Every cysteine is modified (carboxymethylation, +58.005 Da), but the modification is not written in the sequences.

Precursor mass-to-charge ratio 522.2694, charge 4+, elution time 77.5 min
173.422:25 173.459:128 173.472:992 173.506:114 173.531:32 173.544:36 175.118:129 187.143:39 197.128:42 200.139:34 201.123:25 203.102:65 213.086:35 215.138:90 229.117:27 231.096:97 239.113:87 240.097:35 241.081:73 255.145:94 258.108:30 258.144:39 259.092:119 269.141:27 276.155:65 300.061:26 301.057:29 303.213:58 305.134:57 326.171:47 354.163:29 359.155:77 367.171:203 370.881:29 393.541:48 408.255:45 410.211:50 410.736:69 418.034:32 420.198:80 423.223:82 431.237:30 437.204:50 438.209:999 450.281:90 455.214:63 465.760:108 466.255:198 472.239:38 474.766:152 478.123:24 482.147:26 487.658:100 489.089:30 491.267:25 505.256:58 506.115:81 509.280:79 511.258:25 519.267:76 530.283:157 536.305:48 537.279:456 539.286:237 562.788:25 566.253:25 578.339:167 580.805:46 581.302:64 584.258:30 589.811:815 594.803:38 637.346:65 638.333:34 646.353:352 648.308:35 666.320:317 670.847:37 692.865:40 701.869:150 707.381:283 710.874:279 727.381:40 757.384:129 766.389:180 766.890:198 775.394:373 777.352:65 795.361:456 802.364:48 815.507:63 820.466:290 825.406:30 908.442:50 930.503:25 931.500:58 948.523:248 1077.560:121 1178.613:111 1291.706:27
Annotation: {"175.118": "y1 +R", "303.213": "y2 +K", "450.281": "y3 +F", "578.339": "y4 +Q", "707.381": "y5 +E", "820.466": "y6 +L", "410.736": "y6++", "948.523": "y7 +Q", "474.766": "y7++", "1077.560": "y8 +E", "539.286": "y8++", "1178.613": "y9 +T", "589.811": "y9++", "393.541": "y9+++", "1291.706": "y10 +L", "646.353": "y10++", "431.237": "y10+++", "710.874": "y11++ +E", "775.394": "y12++ +E", "239.113": "b2 +HT", "367.171": "b3 +Q", "438.209": "b4 +A", "537.279": "b5 +V", "269.141": "b5++", "666.320": "b6 +E", "795.361": "b7 +E", "908.442": "b8 +L", "931.500": "y7-NH3", "465.760": "y7-H2O++", "466.255": "y7-NH3++", "530.283": "y8-H2O++", "580.805": "y9-H2O++", "581.302": "y9-NH3++", "637.346": "y10-H2O++", "701.869": "y11-H2O++", "766.389": "y12-H2O++", "420.198": "b4-H2O", "519.267": "b5-H2O", "648.308": "b6-H2O", "777.352": "b7-H2O", "410.211": "a4", "509.280": "a5", "187.143": "internal LT-CO", "197.128": "internal LT-H2O", "201.123": "internal VE-CO", "203.102": "internal TE-CO", "213.086": "internal TE-H2O", "215.138": "internal LT", "229.117": "internal VE", "231.096": "internal TE", "240.097": "internal EQ-H2O", "241.081": "internal EE-H2O", "258.108": "internal EQ", "259.092": "internal EE", "359.155": "internal TEQ", "472.239": "internal LTEQ", "766.890": "y12-H2O++ isotope"}
Leading candidate: HTQAVEELTEQLEQFKR (confidence 99%)
PTMs: none | Bonds covered: 15 of 16 | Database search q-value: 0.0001 | Neutral mass: 2085.048 Da

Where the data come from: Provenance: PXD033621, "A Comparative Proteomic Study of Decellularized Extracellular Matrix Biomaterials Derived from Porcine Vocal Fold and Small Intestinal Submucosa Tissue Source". The sample was sourced from Sus scrofa. Experimental condition: material: small intestinal submucosa; treatment: decellularized (commercial). The protease used was trypsin. The mass spectrometer was Orbitrap Fusion.